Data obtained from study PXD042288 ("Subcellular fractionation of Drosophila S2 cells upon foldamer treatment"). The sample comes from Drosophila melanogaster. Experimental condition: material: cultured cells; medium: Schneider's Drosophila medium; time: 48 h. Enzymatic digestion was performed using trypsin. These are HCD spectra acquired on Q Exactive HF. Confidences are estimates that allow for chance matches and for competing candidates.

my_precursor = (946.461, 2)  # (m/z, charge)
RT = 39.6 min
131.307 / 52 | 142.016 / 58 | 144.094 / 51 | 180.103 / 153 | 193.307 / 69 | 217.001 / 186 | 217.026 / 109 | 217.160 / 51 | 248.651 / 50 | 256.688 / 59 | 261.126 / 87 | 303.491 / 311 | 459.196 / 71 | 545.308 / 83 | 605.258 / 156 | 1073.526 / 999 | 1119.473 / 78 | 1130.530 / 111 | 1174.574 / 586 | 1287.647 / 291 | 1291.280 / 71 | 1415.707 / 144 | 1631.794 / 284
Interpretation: IM[Oxidation]SEQITPNTTDQLER
Match probability: 0.90
Competing matches: none
Modified residues: oxidation on M2 | Formula: C77H130N22O31S | Explained intensity: 66% | Bond coverage: 6 of 15 | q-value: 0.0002 | From protein: Signal transducer and transcription activator (Stat92E, Q24151) | Location: 41-56 | Species: Drosophila melanogaster | Neutral mass: 1890.907 Da
Peaks accounted for: 261.126 = b2, 459.196 = b4-H2O, 545.308 = y4, 605.258 = b5, 1073.526 = y9, 1174.574 = y10, 1287.647 = y11, 1415.707 = y12, 1631.794 = y14